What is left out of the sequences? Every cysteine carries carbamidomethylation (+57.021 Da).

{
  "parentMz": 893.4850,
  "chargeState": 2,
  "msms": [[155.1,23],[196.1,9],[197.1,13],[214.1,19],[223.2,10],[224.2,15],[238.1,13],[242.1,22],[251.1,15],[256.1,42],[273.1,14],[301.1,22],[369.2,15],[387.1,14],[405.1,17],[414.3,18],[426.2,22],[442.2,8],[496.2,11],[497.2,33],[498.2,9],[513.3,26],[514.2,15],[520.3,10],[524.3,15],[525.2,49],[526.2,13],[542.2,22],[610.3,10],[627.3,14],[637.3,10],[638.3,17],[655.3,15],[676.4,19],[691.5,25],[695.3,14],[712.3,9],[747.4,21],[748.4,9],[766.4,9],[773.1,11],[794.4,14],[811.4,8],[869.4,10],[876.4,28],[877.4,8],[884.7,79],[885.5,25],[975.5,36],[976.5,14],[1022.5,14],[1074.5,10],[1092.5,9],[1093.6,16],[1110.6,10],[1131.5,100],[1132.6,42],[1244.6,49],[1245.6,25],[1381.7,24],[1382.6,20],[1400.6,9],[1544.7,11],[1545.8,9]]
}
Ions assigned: 155.1 is y1, 214.1 is a2, 224.2 is b2-H2O, 238.1 is y2-H2O, 242.1 is b2, 256.1 is y2, 369.2 is y3, 387.1 is b3-H2O, 405.1 is b3, 426.2 is y4, 496.2 is y5-NH3, 513.3 is y5, 520.3 is b9²⁺, 524.3 is b4-H2O, 525.2 is b4-NH3, 526.2 is b4-NH3+i, 542.2 is b4, 627.3 is a5, 637.3 is b5-H2O, 638.3 is b5-NH3, 655.3 is b5, 676.4 is y6, 691.5 is y13²⁺, 695.3 is b6-NH3, 712.3 is b6, 747.4 is y7, 748.4 is y7+i, 773.1 is y14²⁺, 794.4 is b7-NH3, 811.4 is b7, 876.4 is y8, 877.4 is y8+i, 884.7 is precursor-H2O²⁺, 975.5 is y9, 976.5 is y9+i, 1022.5 is b9-NH3, 1074.5 is y10, 1092.5 is b10-H2O, 1093.6 is b10-NH3, 1110.6 is b10, 1131.5 is y11, 1132.6 is y11+i, 1244.6 is y12, 1245.6 is y12+i, 1381.7 is y13, 1382.6 is y13+i, 1400.6 is b13-NH3, 1544.7 is y14, 1545.8 is y14+i
Call: QLYHLGVVEAYSGLTK(+8)
ID confidence: near certain
Alternative assignments: none in contention
Mods: a heavy SILAC label on K16
Theoretical neutral mass: 1784.9552 Da
Organism: Homo sapiens
Measured neutral mass: 1784.955 Da

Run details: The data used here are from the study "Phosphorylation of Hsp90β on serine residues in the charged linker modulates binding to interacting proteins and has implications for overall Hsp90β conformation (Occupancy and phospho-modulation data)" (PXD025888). Origin (species): Homo sapiens. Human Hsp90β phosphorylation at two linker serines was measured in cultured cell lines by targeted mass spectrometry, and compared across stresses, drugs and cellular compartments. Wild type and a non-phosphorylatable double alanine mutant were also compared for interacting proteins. Spectra from Orbitrap Fusion. MS2 resolution: low (0.5 m/z tolerance).